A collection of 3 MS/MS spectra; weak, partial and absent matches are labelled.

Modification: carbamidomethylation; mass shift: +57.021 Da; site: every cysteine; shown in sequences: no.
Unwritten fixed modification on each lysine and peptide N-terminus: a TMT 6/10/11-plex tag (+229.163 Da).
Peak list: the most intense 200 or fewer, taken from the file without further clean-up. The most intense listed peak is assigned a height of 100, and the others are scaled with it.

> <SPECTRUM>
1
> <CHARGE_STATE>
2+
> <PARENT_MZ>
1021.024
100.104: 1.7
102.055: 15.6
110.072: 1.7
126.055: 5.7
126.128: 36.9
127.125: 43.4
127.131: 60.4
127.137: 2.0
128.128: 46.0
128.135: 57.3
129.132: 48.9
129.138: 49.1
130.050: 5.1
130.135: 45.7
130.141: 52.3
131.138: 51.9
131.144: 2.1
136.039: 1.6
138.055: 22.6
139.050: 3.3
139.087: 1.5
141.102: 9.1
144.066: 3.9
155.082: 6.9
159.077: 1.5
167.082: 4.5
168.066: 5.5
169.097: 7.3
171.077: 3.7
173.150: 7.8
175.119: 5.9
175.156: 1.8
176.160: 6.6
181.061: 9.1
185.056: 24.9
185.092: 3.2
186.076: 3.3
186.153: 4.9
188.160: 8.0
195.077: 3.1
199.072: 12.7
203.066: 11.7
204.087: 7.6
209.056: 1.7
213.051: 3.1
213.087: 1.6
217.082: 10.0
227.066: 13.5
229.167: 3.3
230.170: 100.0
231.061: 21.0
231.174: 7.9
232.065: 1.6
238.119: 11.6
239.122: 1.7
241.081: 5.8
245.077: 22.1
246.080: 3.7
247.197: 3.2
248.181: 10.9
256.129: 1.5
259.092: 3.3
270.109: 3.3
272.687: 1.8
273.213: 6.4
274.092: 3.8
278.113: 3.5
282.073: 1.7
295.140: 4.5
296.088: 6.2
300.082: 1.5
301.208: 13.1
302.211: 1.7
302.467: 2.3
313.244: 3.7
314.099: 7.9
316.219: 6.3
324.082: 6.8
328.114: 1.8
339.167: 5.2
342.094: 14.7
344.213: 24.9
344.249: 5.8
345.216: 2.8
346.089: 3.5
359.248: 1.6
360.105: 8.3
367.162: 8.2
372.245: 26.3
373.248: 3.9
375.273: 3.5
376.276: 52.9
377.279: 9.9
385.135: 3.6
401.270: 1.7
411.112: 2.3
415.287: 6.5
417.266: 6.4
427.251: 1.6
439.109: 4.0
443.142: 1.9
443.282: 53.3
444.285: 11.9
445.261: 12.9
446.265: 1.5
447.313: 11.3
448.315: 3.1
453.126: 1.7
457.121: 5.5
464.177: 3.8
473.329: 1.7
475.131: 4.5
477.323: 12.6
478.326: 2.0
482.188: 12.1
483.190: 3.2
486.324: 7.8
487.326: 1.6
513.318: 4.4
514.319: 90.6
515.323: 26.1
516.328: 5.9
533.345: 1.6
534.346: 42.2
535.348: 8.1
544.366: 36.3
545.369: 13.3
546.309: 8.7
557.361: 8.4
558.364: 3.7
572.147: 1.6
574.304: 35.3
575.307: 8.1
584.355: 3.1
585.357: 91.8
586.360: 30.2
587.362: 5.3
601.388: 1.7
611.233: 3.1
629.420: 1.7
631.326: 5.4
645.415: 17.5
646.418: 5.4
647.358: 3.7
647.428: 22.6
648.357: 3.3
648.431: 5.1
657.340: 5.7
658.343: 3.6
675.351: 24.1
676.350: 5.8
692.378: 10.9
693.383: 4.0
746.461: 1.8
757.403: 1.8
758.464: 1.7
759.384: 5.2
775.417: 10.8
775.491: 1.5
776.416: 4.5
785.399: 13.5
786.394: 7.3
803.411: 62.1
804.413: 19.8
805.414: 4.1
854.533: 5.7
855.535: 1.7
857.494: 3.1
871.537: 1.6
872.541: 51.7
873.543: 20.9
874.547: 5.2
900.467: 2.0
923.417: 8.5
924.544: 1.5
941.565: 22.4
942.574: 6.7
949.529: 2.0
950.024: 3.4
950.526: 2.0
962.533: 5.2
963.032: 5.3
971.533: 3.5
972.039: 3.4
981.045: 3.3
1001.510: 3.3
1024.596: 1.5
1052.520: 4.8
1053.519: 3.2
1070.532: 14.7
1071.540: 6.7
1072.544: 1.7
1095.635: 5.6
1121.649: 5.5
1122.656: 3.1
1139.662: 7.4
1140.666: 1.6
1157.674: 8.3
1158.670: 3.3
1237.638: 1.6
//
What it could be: unknown

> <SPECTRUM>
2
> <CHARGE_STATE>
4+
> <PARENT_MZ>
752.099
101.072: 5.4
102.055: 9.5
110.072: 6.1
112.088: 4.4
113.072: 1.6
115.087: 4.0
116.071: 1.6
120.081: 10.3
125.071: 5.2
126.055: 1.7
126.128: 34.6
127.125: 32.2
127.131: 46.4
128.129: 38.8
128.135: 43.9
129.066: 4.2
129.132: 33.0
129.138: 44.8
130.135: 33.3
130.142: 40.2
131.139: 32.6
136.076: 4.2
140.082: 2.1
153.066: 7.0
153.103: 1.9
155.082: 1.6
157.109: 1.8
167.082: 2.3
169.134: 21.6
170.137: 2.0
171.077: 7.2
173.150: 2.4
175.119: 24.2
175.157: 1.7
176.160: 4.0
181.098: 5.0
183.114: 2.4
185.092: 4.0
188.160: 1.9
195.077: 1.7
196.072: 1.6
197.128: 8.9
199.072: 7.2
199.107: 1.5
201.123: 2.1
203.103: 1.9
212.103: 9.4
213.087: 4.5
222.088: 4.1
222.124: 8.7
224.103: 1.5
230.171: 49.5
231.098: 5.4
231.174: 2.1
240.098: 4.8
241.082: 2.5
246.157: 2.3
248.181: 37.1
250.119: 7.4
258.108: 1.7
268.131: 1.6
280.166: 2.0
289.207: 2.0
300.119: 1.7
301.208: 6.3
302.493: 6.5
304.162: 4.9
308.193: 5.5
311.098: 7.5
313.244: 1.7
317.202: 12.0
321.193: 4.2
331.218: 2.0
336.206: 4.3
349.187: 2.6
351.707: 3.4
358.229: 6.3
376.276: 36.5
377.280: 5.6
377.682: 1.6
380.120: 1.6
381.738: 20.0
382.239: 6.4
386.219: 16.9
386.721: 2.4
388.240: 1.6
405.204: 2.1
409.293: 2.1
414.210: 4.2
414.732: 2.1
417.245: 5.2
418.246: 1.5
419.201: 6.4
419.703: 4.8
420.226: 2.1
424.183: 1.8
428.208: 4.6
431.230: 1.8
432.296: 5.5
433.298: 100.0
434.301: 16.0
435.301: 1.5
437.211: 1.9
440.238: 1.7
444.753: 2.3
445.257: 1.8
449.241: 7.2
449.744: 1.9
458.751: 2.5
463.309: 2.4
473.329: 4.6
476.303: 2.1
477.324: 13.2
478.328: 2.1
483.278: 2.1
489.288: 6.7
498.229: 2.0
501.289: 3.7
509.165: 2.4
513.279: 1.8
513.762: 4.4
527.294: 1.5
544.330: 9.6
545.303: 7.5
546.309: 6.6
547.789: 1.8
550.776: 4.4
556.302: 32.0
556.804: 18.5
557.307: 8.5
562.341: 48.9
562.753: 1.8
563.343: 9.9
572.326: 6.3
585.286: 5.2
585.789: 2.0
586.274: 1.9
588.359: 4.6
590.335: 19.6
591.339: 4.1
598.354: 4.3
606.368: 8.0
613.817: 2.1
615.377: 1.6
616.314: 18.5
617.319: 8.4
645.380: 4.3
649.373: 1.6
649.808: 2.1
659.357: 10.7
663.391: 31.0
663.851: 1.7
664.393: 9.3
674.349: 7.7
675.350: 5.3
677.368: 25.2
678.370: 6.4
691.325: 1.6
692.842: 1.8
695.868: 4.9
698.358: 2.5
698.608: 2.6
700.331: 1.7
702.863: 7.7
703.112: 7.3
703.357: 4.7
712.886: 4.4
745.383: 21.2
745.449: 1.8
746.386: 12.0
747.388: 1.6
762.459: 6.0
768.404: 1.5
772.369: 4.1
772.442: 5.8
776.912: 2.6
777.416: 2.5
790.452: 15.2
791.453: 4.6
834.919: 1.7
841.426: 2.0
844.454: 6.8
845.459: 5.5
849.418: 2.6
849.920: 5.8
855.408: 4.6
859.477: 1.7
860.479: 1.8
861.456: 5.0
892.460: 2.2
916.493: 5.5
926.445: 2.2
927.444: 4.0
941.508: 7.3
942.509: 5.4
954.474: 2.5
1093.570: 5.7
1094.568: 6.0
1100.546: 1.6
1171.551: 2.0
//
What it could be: no peptide assigned

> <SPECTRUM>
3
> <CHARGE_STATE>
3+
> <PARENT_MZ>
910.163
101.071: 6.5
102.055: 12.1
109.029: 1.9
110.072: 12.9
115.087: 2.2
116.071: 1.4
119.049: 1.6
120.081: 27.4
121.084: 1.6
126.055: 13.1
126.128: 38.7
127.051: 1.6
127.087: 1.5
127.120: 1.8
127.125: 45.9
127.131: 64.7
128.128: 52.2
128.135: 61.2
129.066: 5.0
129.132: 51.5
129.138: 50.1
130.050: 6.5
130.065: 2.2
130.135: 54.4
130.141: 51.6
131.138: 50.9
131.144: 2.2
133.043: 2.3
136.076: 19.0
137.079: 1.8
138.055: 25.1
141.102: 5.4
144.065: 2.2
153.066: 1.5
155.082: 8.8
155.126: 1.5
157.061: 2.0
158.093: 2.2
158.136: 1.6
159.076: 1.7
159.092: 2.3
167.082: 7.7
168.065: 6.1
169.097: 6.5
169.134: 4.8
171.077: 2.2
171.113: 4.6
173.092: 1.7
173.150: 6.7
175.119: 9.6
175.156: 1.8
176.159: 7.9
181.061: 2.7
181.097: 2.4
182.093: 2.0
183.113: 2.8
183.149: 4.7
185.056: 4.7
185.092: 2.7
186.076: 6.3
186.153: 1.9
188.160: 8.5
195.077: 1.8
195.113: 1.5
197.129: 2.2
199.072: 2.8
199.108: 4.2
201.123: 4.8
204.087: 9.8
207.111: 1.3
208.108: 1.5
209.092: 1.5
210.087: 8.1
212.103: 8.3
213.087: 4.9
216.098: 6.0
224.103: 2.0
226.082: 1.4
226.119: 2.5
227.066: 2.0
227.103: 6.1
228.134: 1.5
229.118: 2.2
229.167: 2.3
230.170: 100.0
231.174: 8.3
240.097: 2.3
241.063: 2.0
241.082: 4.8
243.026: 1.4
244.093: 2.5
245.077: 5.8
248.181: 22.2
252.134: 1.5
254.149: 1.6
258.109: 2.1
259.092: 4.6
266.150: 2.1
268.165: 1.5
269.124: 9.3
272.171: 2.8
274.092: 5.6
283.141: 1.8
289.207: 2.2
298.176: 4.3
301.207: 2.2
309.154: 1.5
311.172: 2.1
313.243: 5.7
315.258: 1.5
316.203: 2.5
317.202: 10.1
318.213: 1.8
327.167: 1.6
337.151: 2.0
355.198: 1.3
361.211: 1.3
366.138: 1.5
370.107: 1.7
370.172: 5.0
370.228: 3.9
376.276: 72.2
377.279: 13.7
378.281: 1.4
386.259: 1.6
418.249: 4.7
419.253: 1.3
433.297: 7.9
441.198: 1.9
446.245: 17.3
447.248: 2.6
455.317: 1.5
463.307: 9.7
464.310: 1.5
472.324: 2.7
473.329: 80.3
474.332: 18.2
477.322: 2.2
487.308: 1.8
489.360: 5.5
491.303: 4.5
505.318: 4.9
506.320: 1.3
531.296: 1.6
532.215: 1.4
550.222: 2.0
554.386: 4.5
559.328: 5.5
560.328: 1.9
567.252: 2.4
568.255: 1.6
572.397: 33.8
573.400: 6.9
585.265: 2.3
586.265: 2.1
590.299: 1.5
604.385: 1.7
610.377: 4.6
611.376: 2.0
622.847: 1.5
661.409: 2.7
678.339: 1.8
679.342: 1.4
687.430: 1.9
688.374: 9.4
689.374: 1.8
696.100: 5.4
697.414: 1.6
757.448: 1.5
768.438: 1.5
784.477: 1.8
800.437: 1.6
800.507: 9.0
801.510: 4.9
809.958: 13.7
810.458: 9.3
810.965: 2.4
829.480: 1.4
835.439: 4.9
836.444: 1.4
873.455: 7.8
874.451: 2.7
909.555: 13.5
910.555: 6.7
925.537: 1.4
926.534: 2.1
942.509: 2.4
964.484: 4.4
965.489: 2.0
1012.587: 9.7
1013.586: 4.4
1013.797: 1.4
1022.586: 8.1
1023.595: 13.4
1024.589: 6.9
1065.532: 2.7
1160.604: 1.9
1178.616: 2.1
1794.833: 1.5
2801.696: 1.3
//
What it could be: {"SELEFETLKT[+79.9663]PDIDVPK": 0.98}
Peaks accounted for:
ion	m/z
immonium E	102.055
immonium F	120.081
immonium F M+1	121.084
tag reporter	126.128
tag reporter	127.120
tag reporter	127.125
tag reporter	127.131
tag reporter	128.128
tag reporter	128.135
tag reporter	129.132
tag reporter	129.138
tag reporter	130.135
tag reporter	130.141
tag reporter	131.138
tag reporter	131.144
whole tag	230.170
whole tag M+1	231.174
a1	289.207
b1	317.202
y1	376.276
y1 M+1	377.279
y1 M+2	378.281
a2	418.249
a2 M+1	419.253
internal PDID	441.198
b2	446.245
b2 M+1	447.248
y2-H2O	455.317
y2	473.329
y2 M+1	474.332
y3-H2O	554.386
b3	559.328
b3 M+1	560.328
y3	572.397
y3 M+1	573.400
y4	687.430
b4	688.374
b4 M+1	689.374
b9^2	768.438
y5	800.507
y5 M+1	801.510
b10-H3PO4^2	809.958
b10-H3PO4^2 M+1	810.458
b10-H3PO4^2 M+2	810.965
b5	835.439
b5 M+1	836.444
b6	964.484
b6 M+1	965.489
y7	1012.587
y7 M+1	1013.586
b7	1065.532
b8-H2O	1160.604
b8	1178.616

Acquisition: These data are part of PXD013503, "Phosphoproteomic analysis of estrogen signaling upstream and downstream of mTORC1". The sample comes from Homo sapiens. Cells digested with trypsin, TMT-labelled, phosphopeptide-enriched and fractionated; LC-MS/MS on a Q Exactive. The peptides were measured on Q Exactive.